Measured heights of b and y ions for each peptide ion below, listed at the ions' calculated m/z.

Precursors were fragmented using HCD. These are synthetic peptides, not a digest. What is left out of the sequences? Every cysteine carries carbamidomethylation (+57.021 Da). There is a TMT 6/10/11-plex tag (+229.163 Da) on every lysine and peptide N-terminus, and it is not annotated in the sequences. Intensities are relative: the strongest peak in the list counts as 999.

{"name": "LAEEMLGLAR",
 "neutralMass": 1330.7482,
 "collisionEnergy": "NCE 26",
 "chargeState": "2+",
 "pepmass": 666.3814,
 "m_z": [175.119,246.156,343.254,414.291,416.262,529.346,543.334,660.386,672.377,789.429,803.417,916.501,918.471,973.523,989.508,1086.607,1157.644],
 "h": [869,70,799,430,150,90,539,450,679,390,370,350,350,599,999,370,500],
 "assignment": ["y1","y2","b1","b2","y4","y5","b3","y6","b4","y7","b5","b6","y8","b7","y9","b8","b9"]}

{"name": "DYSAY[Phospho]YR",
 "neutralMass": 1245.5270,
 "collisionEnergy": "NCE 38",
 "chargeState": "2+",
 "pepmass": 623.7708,
 "m_z": [175.119,338.182,345.197,508.260,581.212,595.292,652.249,666.330,739.281,902.344,909.359,1072.423],
 "h": [999,130,839,250,70,390,120,919,240,579,410,190],
 "assignment": ["y1","y2","b1","b2","y3","b3","y4","b4","y5","y6","b5","b6"]}

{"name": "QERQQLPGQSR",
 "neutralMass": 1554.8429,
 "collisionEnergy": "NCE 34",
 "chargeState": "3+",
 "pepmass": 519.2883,
 "m_z": [175.119,272.646,322.190,358.229,386.219,447.231,450.248,487.271,506.790,535.297,544.284,583.828,599.818,647.857,657.368,691.373,785.426,913.485],
 "h": [290,230,290,50,180,70,330,190,559,260,999,200,90,440,110,280,90,80],
 "assignment": ["y1","y5++","b3++","b1","b4++","y4","b5++","b2","b6++","y9++","y5","b8++","y10++","b9++","y6","b10++","y7","y8"]}

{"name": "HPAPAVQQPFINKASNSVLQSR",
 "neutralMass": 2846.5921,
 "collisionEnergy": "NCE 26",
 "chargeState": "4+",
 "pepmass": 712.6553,
 "m_z": [268.163,316.690,352.208,367.229,401.742,465.772,503.294,529.801,535.319,578.327,597.342,602.362,651.861,659.886,682.715,703.409,716.907,771.767,773.449,802.477,846.983,890.469,895.510,930.536,959.539,961.506,1023.568,1058.594,1073.103,1157.147],
 "h": [80,30,250,100,150,270,10,300,300,10,200,10,10,20,10,100,100,100,60,140,60,20,999,70,150,20,60,60,10,10],
 "assignment": ["b3++","b4++","b5++","b1","b6++","b7++","y4","b8++","b3","b9++","y14+++","y5","b10++","y10++","y16+++","b5","y11++","y19+++","y12++","b6","y13++","y8","y14++","b7","y15++","y9","y16++","b8","y17++","y19++"]}

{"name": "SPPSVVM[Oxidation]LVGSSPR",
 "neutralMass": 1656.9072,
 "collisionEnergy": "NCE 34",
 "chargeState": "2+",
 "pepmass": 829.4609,
 "m_z": [175.119,272.172,317.202,359.204,414.255,446.236,503.257,598.340,602.326,622.837,671.363,697.408,715.410,796.477,862.445,943.512,961.514,1056.596,1155.665,1244.667,1341.719],
 "h": [50,80,999,50,20,20,90,50,50,50,450,80,60,70,20,20,20,10,10,30,90],
 "assignment": ["y1","y2","b1","y3","b2","y4","y5","b4","y6","y12++","y13++","b5","y7","b6","y8","b7","y9","b8","b9","y12","y13"]}

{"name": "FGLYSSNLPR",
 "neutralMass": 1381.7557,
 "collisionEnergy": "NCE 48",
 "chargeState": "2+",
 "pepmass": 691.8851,
 "m_z": [175.119,272.172,377.239,385.256,434.260,499.299,547.344,586.331,673.363,710.407,797.440,836.426,884.472,998.514,1006.532],
 "h": [519,589,360,130,729,70,999,60,70,380,240,80,100,130,70],
 "assignment": ["y1","y2","b1","y3","b2","y4","b3","y5","y6","b4","b5","y7","b6","b7","y9"]}

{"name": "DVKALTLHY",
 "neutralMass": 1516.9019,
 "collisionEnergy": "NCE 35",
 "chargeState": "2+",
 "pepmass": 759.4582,
 "m_z": [182.081,319.140,345.197,432.224,436.784,444.266,493.326,533.272,543.850,600.392,668.921,801.523,872.561,985.645,1074.651,1086.692,1173.719,1199.776],
 "h": [20,779,220,80,200,70,420,40,999,849,430,120,160,160,20,240,40,180],
 "assignment": ["y1","y2","b1","y3","b4++","b2","b5++","y4","b6++","b7++","b8++","b3","b4","b5","y7","b6","y8","b7"]}

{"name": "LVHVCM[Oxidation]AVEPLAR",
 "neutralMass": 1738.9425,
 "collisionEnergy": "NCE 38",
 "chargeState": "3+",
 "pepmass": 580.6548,
 "m_z": [175.119,228.650,246.156,290.194,339.729,343.254,359.240,419.744,442.323,456.293,493.262,528.780,531.757,578.314,579.382,585.336,642.836,678.450,684.404,755.441,838.481,902.476,1062.507],
 "h": [210,30,50,999,200,220,30,360,829,619,210,140,20,20,639,220,30,100,180,240,170,30,30],
 "assignment": ["y1","y4++","y2","b3++","b4++","b1","y3","b5++","b2","y4","b6++","b7++","y9++","b8++","b3","y5","b9++","b4","y6","y7","b5","y8","y9"]}

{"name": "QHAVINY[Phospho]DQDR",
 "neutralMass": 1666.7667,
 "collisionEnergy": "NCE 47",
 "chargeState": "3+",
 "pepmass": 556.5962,
 "m_z": [175.119,248.147,283.666,290.146,333.200,358.229,418.204,495.288,533.231,566.325,665.393,776.261,890.304,1003.388],
 "h": [500,999,320,60,30,979,280,869,50,350,40,50,80,40],
 "assignment": ["y1","b2++","b3++","y2","b4++","b1","y3","b2","y4","b3","b4","y5","y6","y7"]}

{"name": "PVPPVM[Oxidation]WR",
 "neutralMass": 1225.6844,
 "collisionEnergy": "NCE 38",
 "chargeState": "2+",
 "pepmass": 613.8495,
 "m_z": [175.119,327.223,361.198,401.207,426.291,523.344,719.465,801.408,866.501],
 "h": [360,40,120,20,999,40,160,140,30],
 "assignment": ["y1","b1","y2","y6++","b2","b3","b5","y6","b6"]}

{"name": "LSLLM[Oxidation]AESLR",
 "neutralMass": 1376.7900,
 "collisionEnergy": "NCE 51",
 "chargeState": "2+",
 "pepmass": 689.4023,
 "m_z": [175.119,288.203,343.254,375.235,430.286,504.278,543.370,575.315,656.454,803.490],
 "h": [989,180,609,360,999,60,829,180,470,20],
 "assignment": ["y1","y2","b1","y3","b2","y4","b3","y5","b4","b5"]}